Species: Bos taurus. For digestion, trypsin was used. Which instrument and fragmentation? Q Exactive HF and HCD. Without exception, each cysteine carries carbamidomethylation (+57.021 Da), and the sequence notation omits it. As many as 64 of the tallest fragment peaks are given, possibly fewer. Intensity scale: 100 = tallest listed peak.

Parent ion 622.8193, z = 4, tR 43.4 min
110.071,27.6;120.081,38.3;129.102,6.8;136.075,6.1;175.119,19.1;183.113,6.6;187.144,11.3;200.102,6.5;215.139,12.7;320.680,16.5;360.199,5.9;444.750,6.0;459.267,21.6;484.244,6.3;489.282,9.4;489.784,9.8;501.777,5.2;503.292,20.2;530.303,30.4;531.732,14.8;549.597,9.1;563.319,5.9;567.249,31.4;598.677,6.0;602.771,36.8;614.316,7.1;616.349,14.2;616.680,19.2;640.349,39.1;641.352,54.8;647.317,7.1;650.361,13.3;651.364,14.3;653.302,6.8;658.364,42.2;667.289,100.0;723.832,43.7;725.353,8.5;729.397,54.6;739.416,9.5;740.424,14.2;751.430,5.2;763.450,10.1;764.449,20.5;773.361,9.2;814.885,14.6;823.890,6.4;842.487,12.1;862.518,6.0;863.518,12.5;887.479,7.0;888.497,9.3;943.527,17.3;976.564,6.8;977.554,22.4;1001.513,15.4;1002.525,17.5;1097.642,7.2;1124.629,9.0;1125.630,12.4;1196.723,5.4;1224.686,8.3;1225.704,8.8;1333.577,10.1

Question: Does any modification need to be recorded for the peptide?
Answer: None.

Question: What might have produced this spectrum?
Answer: SPRPHNEEDAAELVTIAQAVNAR (99%)

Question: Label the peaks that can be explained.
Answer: 110.07 = Imm-H; 175.12 = y1+; 187.14 = int TI-CO; 200.10 = int AQ; 215.14 = int TI; 360.20 = y3+; 459.27 = y4+; 530.30 = y5+; 531.73 = b9++; 549.60 = b15+++; 567.25 = b10++; 602.77 = b11++; 658.36 = y6+; 667.29 = b12++; 723.83 = b13++; 729.40 = y7+; 773.36 = b14++; 814.89 = b15-H2O++; 823.89 = b15++; 842.49 = y8+; 943.53 = y9+; 1333.58 = b12+
Apparently also in the isolation window: APIRPDIVNFVHTNLR, charge 3, m/z 621.35; its peaks: 503.29 = y4+; 640.35 = y5+; 650.36 = b6+; 739.42 = y6+; 763.45 = b7+; 862.52 = b8+